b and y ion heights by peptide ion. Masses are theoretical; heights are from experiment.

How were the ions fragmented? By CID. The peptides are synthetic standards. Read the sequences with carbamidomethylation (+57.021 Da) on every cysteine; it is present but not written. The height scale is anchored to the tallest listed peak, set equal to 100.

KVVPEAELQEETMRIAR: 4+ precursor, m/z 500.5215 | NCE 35
164.123 1 b3^2
175.119 10 y1
180.124 1 y3^2
216.132 1 y5^3
228.171 2 b2
246.156 4 y2
258.174 4 y4^2
277.171 5 b5^2
312.689 10 b6^2
323.694 4 y5^2
327.239 38 b3
359.240 5 y3
374.218 14 y6^2
377.211 15 b7^2
378.529 16 y9^3
416.224 54 y10^3
424.292 7 b4
433.753 39 b8^2
438.740 37 y7^2
459.238 17 y11^3
503.261 1 y8^2
515.341 2 y4
553.334 24 b5
558.282 33 y14^3
562.303 17 b10^2
567.290 100 y9^2
585.310 5 b15^3
591.305 8 y15^3
623.832 50 y10^2
624.328 53 y16^3
624.372 53 b6
646.382 4 y5
677.348 6 b12^2
688.354 22 y11^2
723.872 12 y12^2
747.429 1 y6
753.414 42 b7
788.393 1 y13^2
836.920 1 y14^2
866.498 4 b8
876.472 1 y7
877.461 1 b15^2
886.454 1 y15^2
994.557 1 b9

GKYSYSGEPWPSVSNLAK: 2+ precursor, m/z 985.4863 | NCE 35
331.234 2 y3
349.187 1 b3
436.219 2 b4
445.277 1 y4
485.219 1 b9^2
501.274 1 y9^2
532.309 10 y5
578.259 1 b10^2
599.282 6 b5
614.322 1 y11^2
626.785 1 b11^2
631.377 3 y6
670.301 1 b12^2
686.314 5 b6
686.349 5 y13^2
718.409 3 y7
743.336 3 b7
767.880 1 y14^2
811.396 1 y15^2
815.462 46 y8
820.373 1 b15^2
872.378 48 b8
876.915 2 b16^2
912.434 3 b17^2
969.431 3 b9
1001.541 3 y9
1098.594 100 y10
1155.510 30 b10
1227.637 7 y11
1252.563 2 b11
1284.658 18 y12
1339.595 2 b12
1371.690 21 y13
1438.664 11 b13
1525.696 2 b14
1534.754 5 y14
1621.786 7 y15
1639.739 2 b15
1752.823 3 b16
1784.849 2 y16
1823.860 2 b17

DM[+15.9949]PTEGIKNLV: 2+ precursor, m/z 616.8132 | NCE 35
231.170 3 y2
263.070 21 b2
322.211 1 y6^2
345.213 2 y3
360.122 1 b3
437.256 2 y8^2
444.710 3 b8^2
461.170 7 b4
473.308 32 y4
485.782 25 y9^2
501.732 11 b9^2
558.274 100 b10^2
586.392 5 y5
590.213 9 b5
643.414 15 y6
647.234 2 b6
760.318 36 b7
772.456 10 y7
873.504 3 y8
888.413 6 b8
970.557 76 y9
1002.456 12 b9
1115.540 4 b10
1117.592 1 y10

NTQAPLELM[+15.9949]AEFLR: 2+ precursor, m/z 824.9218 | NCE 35
288.203 2 y2
344.156 6 b3
415.194 25 b4
435.271 7 y3
448.239 1 y7^2
512.246 1 b5
564.314 5 y4
617.829 12 y10^2
625.330 2 b6
635.351 5 y5
653.347 5 y11^2
717.376 13 y12^2
754.373 3 b7
767.900 5 y13^2
782.387 7 y6
867.457 2 b8
895.471 11 y7
1014.492 2 b9
1024.513 7 y8
1085.530 2 b10
1137.597 2 y9
1214.572 5 b11
1234.650 100 y10
1305.687 24 y11
1361.641 2 b12
1433.746 2 y12
1474.725 3 b13
1534.793 1 y13

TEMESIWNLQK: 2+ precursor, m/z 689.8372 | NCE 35
231.098 34 b2
275.171 14 y2
362.138 17 b3
388.255 33 y3
401.235 1 y6^2
444.751 1 y7^2
491.181 37 b4
502.298 93 y4
509.272 1 y8^2
574.792 73 y9^2
578.213 16 b5
639.313 2 y10^2
801.462 39 y6
877.376 34 b7
888.494 100 y7
991.419 11 b8
1017.536 56 y8
1104.503 25 b9
1148.577 91 y9
1232.562 32 b10
1277.620 1 y10

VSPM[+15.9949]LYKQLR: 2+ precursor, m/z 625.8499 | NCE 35
187.108 1 b2
284.160 1 b3
288.203 1 y2
354.214 1 y5^2
416.262 2 y3
418.223 1 b7^2
431.196 1 b4
482.252 1 b8^2
484.273 1 y7^2
532.800 100 y8^2
538.794 1 b9^2
544.280 6 b5
544.357 6 y4
576.316 10 y9^2
707.343 7 b6
707.420 7 y5
820.504 3 y6
835.438 1 b7
963.497 1 b8
967.539 1 y7
1064.592 2 y8
1076.581 1 b9
1151.624 1 y9

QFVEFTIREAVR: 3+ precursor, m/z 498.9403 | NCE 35
173.116 1 y3^2
175.119 5 y1
237.637 1 y4^2
274.187 2 y2
276.134 3 b2
315.688 7 y5^2
345.224 6 y3
372.230 11 y6^2
375.203 1 b3
422.754 47 y7^2
474.267 12 y4
496.288 14 y8^2
504.245 1 b4
511.277 1 b8^2
560.809 76 y9^2
575.798 1 b9^2
610.343 100 y10^2
630.368 1 y5
660.851 2 b11^2
683.878 3 y11^2
743.452 1 y6
752.361 1 b6
844.500 1 y7
865.445 1 b7

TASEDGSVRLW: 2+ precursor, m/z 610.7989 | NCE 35
173.092 2 b2
205.097 33 y1
260.124 7 b3
318.181 58 y2
359.206 2 y6^2
389.167 14 b4
416.719 3 y7^2
452.212 15 b9^2
474.282 100 y3
481.241 7 y8^2
504.194 27 b5
508.754 22 b10^2
524.757 100 y9^2
560.275 10 y10^2
561.215 5 b6
573.351 40 y4
648.247 6 b7
660.383 21 y5
717.404 73 y6
747.316 14 b8
832.431 66 y7
903.417 83 b9
961.474 22 y8
1016.501 62 b10
1048.506 61 y9
1119.543 1 y10

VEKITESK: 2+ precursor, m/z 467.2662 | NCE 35
147.113 18 y1
229.118 20 b2
232.621 4 y4^2
234.145 82 y2
289.163 9 y5^2
350.697 14 b6^2
353.211 51 y6^2
357.213 4 b3
394.213 27 b7^2
417.732 80 y7^2
470.297 4 b4
571.345 24 b5
577.319 80 y5
700.388 100 b6
705.414 89 y6
787.420 18 b7
834.457 10 y7

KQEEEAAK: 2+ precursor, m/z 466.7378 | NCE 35
147.113 16 y1
257.161 7 b2
258.127 15 b4^2
289.187 21 y3
386.203 44 b3
515.246 12 b4
547.272 26 y5
644.289 18 b5
676.315 52 y6
715.326 13 b6
786.363 34 b7
804.373 100 y7

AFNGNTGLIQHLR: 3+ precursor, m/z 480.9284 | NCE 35
175.119 1 y1
213.135 1 y3^2
219.113 42 b2
277.164 1 y4^2
288.203 2 y2
333.156 9 b3
333.706 9 y5^2
390.177 3 b4
390.248 3 y6^2
418.759 6 y7^2
425.262 4 y3
469.283 21 y8^2
504.220 1 b5
526.304 7 y9^2
553.320 5 y4
554.815 100 y10^2
605.268 3 b6
662.289 1 b7
666.405 2 y5
685.370 18 y12^2
775.373 1 b8
779.489 1 y6
836.510 1 y7
888.457 1 b9
937.558 1 y8
1153.575 1 b11

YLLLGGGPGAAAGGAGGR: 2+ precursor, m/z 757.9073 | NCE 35
232.140 1 y2
277.155 17 b2
289.162 5 y3
344.180 1 y9^2
360.199 2 y4
372.691 1 y10^2
390.239 24 b3
417.220 3 y5
421.217 2 y11^2
449.728 1 y12^2
474.242 18 y6
503.323 9 b4
506.750 4 y14^2
545.279 20 y7
560.344 7 b5
563.292 26 y15^2
616.316 26 y8
617.366 12 b6
619.834 40 y16^2
674.387 18 b7
676.376 2 y17^2
687.353 5 y9
744.375 3 y10
771.440 1 b8
828.461 2 b9
841.427 49 y11
898.449 25 y12
899.499 16 b10
955.470 37 y13
970.536 9 b11
1012.492 100 y14
1041.573 10 b12
1098.594 3 b13
1125.576 21 y15
1155.616 2 b14
1226.653 6 b15
1238.660 5 y16
1283.674 1 b16
1340.696 1 b17
1351.744 1 y17

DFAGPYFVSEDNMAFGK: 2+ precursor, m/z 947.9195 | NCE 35
334.140 2 b3
351.203 11 y3
391.161 3 b4
422.240 9 y4
456.200 1 y8^2
488.214 1 b5
549.250 1 y10^2
553.280 4 y5
622.784 1 y11^2
651.277 6 b6
667.323 8 y6
704.316 5 y12^2
752.842 40 y13^2
781.353 56 y14^2
782.350 21 y7
798.346 23 b7
816.872 44 y15^2
890.406 5 y16^2
897.414 42 b8
911.393 16 y8
984.446 5 b9
998.425 100 y9
1097.493 53 y10
1113.489 5 b10
1228.516 4 b11
1244.562 27 y11
1342.559 3 b12
1407.625 3 y12
1473.599 7 b13
1504.678 16 y13
1544.636 11 b14
1561.699 11 y14
1632.736 1 y15
1691.705 11 b15
1748.726 2 b16

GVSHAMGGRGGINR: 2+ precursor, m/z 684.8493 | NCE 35
244.129 33 b3
289.162 8 y2
349.158 1 b8^2
365.209 1 y7^2
381.188 23 b4
402.246 3 y3
427.208 10 b9^2
452.225 70 b5
455.719 2 b10^2
459.240 23 y9^2
459.267 23 y4
484.230 12 b11^2
494.759 21 y10^2
516.289 86 y5
540.772 13 b12^2
563.288 55 y11^2
583.266 59 b6
597.793 32 b13^2
606.804 68 y12^2
640.287 32 b7
656.339 18 y13^2
672.390 17 y6
697.309 12 b8
729.411 6 y7
786.433 28 y8
853.410 62 b9
910.431 13 b10
917.473 19 y9
967.453 7 b11
988.510 14 y10
1080.537 20 b12
1125.569 3 y11
1194.580 100 b13
1212.601 52 y12